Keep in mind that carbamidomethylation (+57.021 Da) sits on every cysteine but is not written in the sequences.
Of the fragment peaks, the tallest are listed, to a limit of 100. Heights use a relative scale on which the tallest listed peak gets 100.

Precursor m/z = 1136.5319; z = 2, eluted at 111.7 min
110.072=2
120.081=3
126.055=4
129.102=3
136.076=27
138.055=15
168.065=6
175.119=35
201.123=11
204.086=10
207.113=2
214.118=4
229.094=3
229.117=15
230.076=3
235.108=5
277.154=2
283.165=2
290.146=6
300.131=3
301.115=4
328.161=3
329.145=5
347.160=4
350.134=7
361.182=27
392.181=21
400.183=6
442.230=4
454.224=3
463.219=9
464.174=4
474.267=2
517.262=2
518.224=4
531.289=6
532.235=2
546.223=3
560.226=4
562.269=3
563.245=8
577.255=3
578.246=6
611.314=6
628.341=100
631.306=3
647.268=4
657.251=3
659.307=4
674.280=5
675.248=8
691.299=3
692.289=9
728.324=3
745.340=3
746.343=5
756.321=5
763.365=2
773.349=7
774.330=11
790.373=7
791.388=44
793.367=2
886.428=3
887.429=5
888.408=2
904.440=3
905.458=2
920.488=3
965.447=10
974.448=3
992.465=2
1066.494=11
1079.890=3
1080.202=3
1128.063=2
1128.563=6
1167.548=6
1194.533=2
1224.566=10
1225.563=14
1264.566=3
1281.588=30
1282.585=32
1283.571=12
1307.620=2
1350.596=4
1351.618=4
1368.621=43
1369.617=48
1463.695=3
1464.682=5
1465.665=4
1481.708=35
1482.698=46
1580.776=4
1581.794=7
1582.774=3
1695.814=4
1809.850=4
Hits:
1. DLYANNVLSGGT[Formyl]TM[Oxidation]YPGIADR	toss-up
2. DLYANNVLSGGTT[Formyl]M[Oxidation]YPGIADR	toss-up
Peaks accounted for for the leading candidate: 136.076 (Imm-Y), 175.119 (y(1)+), 201.123 (a(2)+), 207.113 (int YA-CO), 214.118 (int NV), 229.094 (int NN), 229.117 (b(2)+), 235.108 (int YA), 277.154 (int LY), 290.146 (y(2)+), 300.131 (int ANN), 328.161 (int NNV), 361.182 (y(3)+), 392.181 (b(3)+), 463.219 (b(4)+), 474.267 (y(4)+), 531.289 (y(5)+), 560.226 (b(5)-NH3+), 577.255 (b(5)+), 611.314 (y(6)-NH3+), 628.341 (y(6)+), 674.280 (b(6)-NH3+), 691.299 (b(6)+), 773.349 (b(7)-NH3+), 790.373 (b(7)+), 791.388 (y(15)++), 886.428 (b(8)-NH3+), 1225.563 (y(11)+), 1264.566 (y(12)-H2O+), 1282.585 (y(12)+), 1351.618 (y(13)-H2O+), 1369.617 (y(13)+), 1464.682 (y(14)-H2O+), 1465.665 (y(14)-NH3+), 1482.698 (y(14)+), 1695.814 (y(16)+), 1809.850 (y(17)+)

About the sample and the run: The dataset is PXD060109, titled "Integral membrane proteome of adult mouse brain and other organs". The sample comes from Mus musculus. Recorded for this sample: genotype: wild type; material: bladder; extract: integral membrane fraction (carbonate-extracted); time: adult. Enzyme: trypsin.